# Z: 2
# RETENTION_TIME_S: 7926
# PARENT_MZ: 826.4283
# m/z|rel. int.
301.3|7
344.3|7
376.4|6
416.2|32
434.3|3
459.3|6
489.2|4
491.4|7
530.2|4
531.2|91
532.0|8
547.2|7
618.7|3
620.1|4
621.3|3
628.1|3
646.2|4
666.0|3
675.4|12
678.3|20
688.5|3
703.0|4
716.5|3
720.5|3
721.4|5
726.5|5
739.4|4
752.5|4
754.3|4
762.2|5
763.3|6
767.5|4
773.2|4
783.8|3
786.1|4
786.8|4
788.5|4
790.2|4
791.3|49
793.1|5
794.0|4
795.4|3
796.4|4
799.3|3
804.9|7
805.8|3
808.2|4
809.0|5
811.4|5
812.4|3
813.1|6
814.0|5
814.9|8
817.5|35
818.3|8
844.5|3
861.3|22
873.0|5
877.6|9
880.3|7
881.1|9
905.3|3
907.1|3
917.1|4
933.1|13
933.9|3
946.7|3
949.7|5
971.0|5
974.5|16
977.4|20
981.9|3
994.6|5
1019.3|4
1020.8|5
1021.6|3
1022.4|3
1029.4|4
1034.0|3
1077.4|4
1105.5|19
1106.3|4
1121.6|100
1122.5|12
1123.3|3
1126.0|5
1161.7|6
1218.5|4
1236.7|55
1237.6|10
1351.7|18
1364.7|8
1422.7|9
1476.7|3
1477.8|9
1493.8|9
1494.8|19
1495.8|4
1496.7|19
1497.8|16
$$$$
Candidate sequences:
* (+229.16)-ADDFLWQMQLR, high, 99%
Molecular formula: C72[13C]4H115N18[15N]O20S
Monoisotopic mass: 1650.8391 Da
Mass error: +1.8 ppm
Intensity explained: 58%
Bond coverage: 9 of 10
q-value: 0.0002
Protein's organism: Paratrimastix pyriformis
Observed mass: 1650.842 Da
Stretches of unproven order: M8-Q9
Peak assignments:
547.2 y4
675.4 y5
861.3 y6
974.5 y7
1121.6 y8
1236.7 y9
1351.7 y10
301.3 b1
531.2 b3
678.3 b4
791.3 b5
977.4 b6
1105.5 b7
1364.7 b9
1477.8 b10
844.5 y6-NH3
416.2 y3 or b2
817.5 precursor-H2O++
532.0 b3 isotope
1106.3 b7 isotope
1122.5 y8 isotope
1237.6 y9 isotope

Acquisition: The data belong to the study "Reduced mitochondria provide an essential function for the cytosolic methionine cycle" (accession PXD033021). The sample analysed here came from Paratrimastix pyriformis. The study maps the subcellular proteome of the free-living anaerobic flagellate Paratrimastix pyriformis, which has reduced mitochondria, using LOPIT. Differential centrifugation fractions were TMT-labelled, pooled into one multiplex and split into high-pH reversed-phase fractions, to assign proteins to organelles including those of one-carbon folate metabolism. Recorded for this sample: material: cells; tmt channels: differential centrifugation subcellular fractions (LOPIT). Proteins were digested with trypsin. Acquisition details: instrument Orbitrap Fusion, fragmentation CID. MS2 resolution: low (0.5 m/z tolerance).